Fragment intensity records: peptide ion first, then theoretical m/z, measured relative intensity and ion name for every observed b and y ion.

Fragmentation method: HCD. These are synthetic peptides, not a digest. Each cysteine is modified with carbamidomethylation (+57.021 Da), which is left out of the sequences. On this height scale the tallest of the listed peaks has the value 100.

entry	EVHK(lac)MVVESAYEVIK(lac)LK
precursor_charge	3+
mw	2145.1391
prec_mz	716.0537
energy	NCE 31
1. 147.11 52 = y1
2. 229.12 50 = b2
3. 260.20 40 = y2
4. 349.17 8 = b5 2+
5. 366.18 11 = b3
6. 398.70 25 = b6 2+
7. 448.24 5 = b7 2+
8. 460.31 97 = y3
9. 482.79 7 = y7 2+
10. 512.76 7 = b8 2+
11. 518.31 13 = y8 2+
12. 556.28 5 = b9 2+
13. 566.29 37 = b4
14. 573.40 93 = y4
15. 591.79 6 = b10 2+
16. 672.47 99 = y5
17. 697.33 58 = b5
18. 725.41 1 = y12 2+
19. 737.85 3 = b12 2+
20. 787.38 4 = b13 2+
21. 790.93 2 = y13 2+
22. 796.40 96 = b6
23. 801.51 100 = y6
24. 895.47 36 = b7
25. 959.52 3 = y15 2+
26. 964.57 83 = y7
27. 1024.51 22 = b8
28. 1035.61 24 = y8
29. 1111.55 13 = b9
30. 1122.64 12 = y9
31. 1182.58 8 = b10
32. 1251.68 7 = y10
33. 1350.75 1 = y11
34. 1573.76 1 = b13

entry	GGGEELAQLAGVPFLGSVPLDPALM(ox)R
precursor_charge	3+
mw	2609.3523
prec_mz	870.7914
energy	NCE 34
1. 172.07 1 = b3
2. 175.12 6 = y1
3. 301.11 4 = b4
4. 302.17 1 = y5 2+
5. 430.16 4 = b5
6. 464.75 17 = y8 2+
7. 506.28 1 = y4
8. 543.24 6 = b6
9. 603.33 79 = y5
10. 614.28 8 = b7
11. 718.36 16 = y6
12. 742.34 7 = b8
13. 831.44 6 = y7
14. 855.42 9 = b9
15. 926.46 9 = b10
16. 928.49 100 = y8
17. 983.48 14 = b11
18. 1027.56 4 = y9
19. 1082.55 36 = b12
20. 1114.59 3 = y10
21. 1171.61 10 = y11
22. 1284.70 2 = y12
23. 1326.67 8 = b14
24. 1528.82 2 = y14

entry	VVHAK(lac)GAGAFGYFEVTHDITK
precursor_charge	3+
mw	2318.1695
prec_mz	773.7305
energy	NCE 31
1. 147.11 100 = y1
2. 199.14 5 = b2
3. 248.16 39 = y2
4. 332.69 1 = b6 2+
5. 336.20 45 = b3
6. 357.69 2 = y6 2+
7. 361.24 8 = y3
8. 407.24 15 = b4
9. 432.24 21 = b9 2+
10. 471.75 2 = y8 2+
11. 476.27 16 = y4
12. 505.77 6 = b10 2+
13. 534.29 9 = b11 2+
14. 545.28 30 = y9 2+
15. 607.36 22 = b5
16. 613.33 25 = y5
17. 615.82 7 = b12 2+
18. 626.81 13 = y10 2+
19. 655.32 4 = y11 2+
20. 714.38 55 = y6
21. 728.86 6 = y12 2+
22. 735.41 9 = b7
23. 753.87 8 = b14 2+
24. 792.44 37 = b8
25. 792.89 6 = y14 2+
26. 813.45 55 = y7
27. 863.47 49 = b9
28. 922.46 1 = b17 2+
29. 942.49 34 = y8
30. 956.98 10 = y17 2+
31. 979.97 10 = b18 2+
32. 1010.54 24 = b10
33. 1036.52 3 = b19 2+
34. 1067.56 51 = b11
35. 1087.04 3 = b20 2+
36. 1089.56 50 = y9
37. 1230.63 17 = b12
38. 1252.62 13 = y10
39. 1309.64 18 = y11
40. 1506.74 1 = b14
41. 1527.75 1 = y13

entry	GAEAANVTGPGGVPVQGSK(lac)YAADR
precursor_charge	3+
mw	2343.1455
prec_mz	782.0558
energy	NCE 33
1. 129.07 13 = b2
2. 175.12 31 = y1
3. 258.11 19 = b3
4. 290.15 4 = y2
5. 298.15 4 = y5 2+
6. 329.15 13 = b4
7. 361.18 4 = y3
8. 400.18 10 = b5
9. 432.22 5 = y4
10. 514.23 6 = b6
11. 595.28 6 = y5
12. 613.29 7 = b7
13. 632.32 43 = y11 2+
14. 681.85 5 = y12 2+
15. 738.88 3 = y14 2+
16. 787.40 28 = y15 2+
17. 795.40 4 = y6
18. 815.91 20 = y16 2+
19. 866.44 19 = y17 2+
20. 939.45 8 = y8
21. 972.99 7 = y19 2+
22. 1067.51 10 = y9
23. 1166.58 4 = y10
24. 1263.63 100 = y11
25. 1277.65 6 = b15
26. 1362.70 4 = y12

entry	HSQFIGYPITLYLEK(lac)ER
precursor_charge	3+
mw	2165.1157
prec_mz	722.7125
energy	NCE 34
1. 175.12 17 = y1
2. 225.10 5 = b2
3. 304.16 10 = y2
4. 307.16 2 = b5 2+
5. 335.67 4 = b6 2+
6. 353.16 5 = b3
7. 373.71 1 = y5 2+
8. 417.20 7 = b7 2+
9. 455.24 1 = y6 2+
10. 465.73 7 = b8 2+
11. 500.23 12 = b4
12. 504.28 23 = y3
13. 522.27 1 = b9 2+
14. 572.79 4 = b10 2+
15. 613.31 15 = b5
16. 633.32 44 = y4
17. 667.37 1 = y10 2+
18. 670.33 47 = b6
19. 746.40 58 = y5
20. 833.39 100 = b7
21. 833.96 2 = y13 2+
22. 909.47 86 = y6
23. 930.45 2 = b8
24. 1022.55 31 = y7
25. 1043.53 9 = b9
26. 1123.60 67 = y8
27. 1144.58 7 = b10
28. 1236.68 10 = y9
29. 1257.66 5 = b11
30. 1333.74 11 = y10
31. 1420.73 1 = b12
32. 1553.82 1 = y12

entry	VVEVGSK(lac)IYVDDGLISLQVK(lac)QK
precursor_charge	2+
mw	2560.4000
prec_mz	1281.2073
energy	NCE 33
1. 147.11 77 = y1
2. 199.14 46 = b2
3. 275.17 44 = y2
4. 328.19 53 = b3
5. 475.29 100 = y3
6. 571.31 47 = b6
7. 574.36 52 = y4
8. 702.41 57 = y5
9. 902.53 94 = y7

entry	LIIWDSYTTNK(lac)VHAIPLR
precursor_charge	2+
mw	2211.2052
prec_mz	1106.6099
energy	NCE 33
1. 175.12 24 = y1
2. 227.18 84 = b2
3. 340.26 22 = b3
4. 385.26 100 = y3
5. 498.34 37 = y4
6. 526.34 5 = b4
7. 569.38 41 = y5
8. 706.44 54 = y6
9. 805.50 18 = y7
10. 993.53 10 = y16 2+
11. 1005.62 16 = y8
12. 1119.66 22 = y9
13. 1220.71 31 = y10
14. 1321.76 48 = y11
15. 1484.82 28 = y12
16. 1571.85 39 = y13
17. 1686.88 34 = y14
18. 1872.96 21 = y15

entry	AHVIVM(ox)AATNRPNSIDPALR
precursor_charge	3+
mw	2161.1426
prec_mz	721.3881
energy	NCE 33
1. 105.06 1 = b2 2+
2. 175.12 13 = y1
3. 209.10 75 = b2
4. 288.20 1 = y2
5. 308.17 54 = b3
6. 421.26 13 = b4
7. 443.24 2 = y8 2+
8. 456.29 100 = y4
9. 520.32 3 = b5
10. 571.32 1 = y5
11. 667.36 3 = b6
12. 684.40 1 = y6
13. 712.88 4 = y13 2+
14. 748.40 7 = y14 2+
15. 821.92 10 = y15 2+
16. 853.94 2 = b16 2+
17. 871.45 12 = y16 2+
18. 885.48 28 = y8
19. 928.00 23 = y17 2+
20. 977.53 21 = y18 2+
21. 982.53 5 = y9

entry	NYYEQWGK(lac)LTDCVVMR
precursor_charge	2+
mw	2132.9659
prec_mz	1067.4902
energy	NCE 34
1. 175.12 57 = y1
2. 278.11 81 = b2
3. 306.16 38 = y2
4. 405.23 33 = y3
5. 441.18 100 = b3
6. 504.30 17 = y4
7. 570.22 17 = b4
8. 698.28 5 = b5
9. 884.36 7 = b6
10. 941.38 3 = b7
11. 1141.49 3 = b8
12. 1250.62 54 = y10
13. 1254.58 2 = b9

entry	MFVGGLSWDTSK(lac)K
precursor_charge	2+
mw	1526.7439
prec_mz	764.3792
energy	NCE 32
1. 147.11 27 = y1
2. 279.12 100 = b2
3. 347.23 17 = y2
4. 378.18 10 = b3
5. 434.26 11 = y3
6. 462.23 1 = y7 2+
7. 535.31 25 = y4
8. 547.28 4 = y9 2+
9. 625.32 6 = y11 2+
10. 650.34 9 = y5
11. 692.34 3 = b7
12. 836.41 20 = y6
13. 923.45 29 = y7
14. 1036.53 5 = y8
15. 1093.55 17 = y9
16. 1150.57 48 = y10
17. 1249.64 22 = y11
18. 1396.71 1 = y12

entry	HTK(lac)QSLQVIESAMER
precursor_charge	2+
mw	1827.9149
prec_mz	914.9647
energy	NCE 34
1. 175.12 61 = y1
2. 239.11 74 = b2
3. 304.16 10 = y2
4. 439.23 19 = b3
5. 567.29 20 = b4
6. 593.27 42 = y5
7. 654.32 7 = b5
8. 722.31 21 = y6
9. 767.40 10 = b6
10. 835.40 41 = y7
11. 895.46 19 = b7
12. 934.47 48 = y8
13. 994.53 14 = b8
14. 1062.52 50 = y9
15. 1175.61 40 = y10
16. 1236.66 7 = b10
17. 1262.64 74 = y11
18. 1390.70 60 = y12
19. 1590.82 100 = y13
20. 1691.86 41 = y14

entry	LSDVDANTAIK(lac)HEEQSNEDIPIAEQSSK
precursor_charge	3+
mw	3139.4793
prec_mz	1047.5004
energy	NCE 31
1. 147.11 5 = y1
2. 201.12 15 = b2
3. 225.12 1 = y4 2+
4. 234.14 2 = y2
5. 316.15 44 = b3
6. 321.18 8 = y3
7. 415.22 3 = b4
8. 430.23 19 = y8 2+
9. 449.24 15 = y4
10. 486.77 1 = y9 2+
11. 530.25 9 = b5
12. 544.29 1 = y10 2+
13. 578.28 9 = y5
14. 600.81 1 = b11 2+
15. 601.28 5 = b6
16. 649.32 26 = y6
17. 709.34 1 = y13 2+
18. 715.33 1 = b7
19. 762.40 7 = y7
20. 798.38 2 = b14 2+
21. 816.37 2 = b8
22. 859.45 100 = y8
23. 887.41 2 = b9
24. 902.42 3 = y16 2+
25. 905.93 2 = b16 2+
26. 962.95 1 = b17 2+
27. 970.95 5 = y17 2+
28. 972.54 14 = y9
29. 1000.49 1 = b10
30. 1027.47 8 = b18 2+
31. 1071.00 5 = y18 2+
32. 1084.98 9 = b19 2+
33. 1087.56 9 = y10
34. 1127.55 3 = y19 2+
35. 1141.52 2 = b20 2+
36. 1163.06 11 = y20 2+
37. 1190.05 3 = b21 2+
38. 1200.61 1 = b11
39. 1213.59 4 = y21 2+
40. 1216.61 7 = y11
41. 1270.61 11 = y22 2+
42. 1306.13 11 = y23 2+
43. 1330.65 3 = y12
44. 1346.63 2 = b24 2+
45. 1363.64 29 = y24 2+
46. 1413.18 2 = y25 2+
47. 1417.68 3 = y13
48. 1466.71 1 = b13
49. 1470.69 4 = y26 2+
50. 1514.20 1 = y27 2+
51. 1595.75 1 = b14
52. 1674.78 1 = y15

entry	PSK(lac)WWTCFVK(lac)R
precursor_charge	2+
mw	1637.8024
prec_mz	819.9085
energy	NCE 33
1. 175.12 44 = y1
2. 185.09 14 = b2
3. 375.24 32 = y2
4. 385.21 100 = b3
5. 474.30 21 = y3
6. 571.29 46 = b4
7. 621.37 34 = y4
8. 627.81 5 = y8 2+
9. 757.37 10 = b5
10. 858.41 3 = b6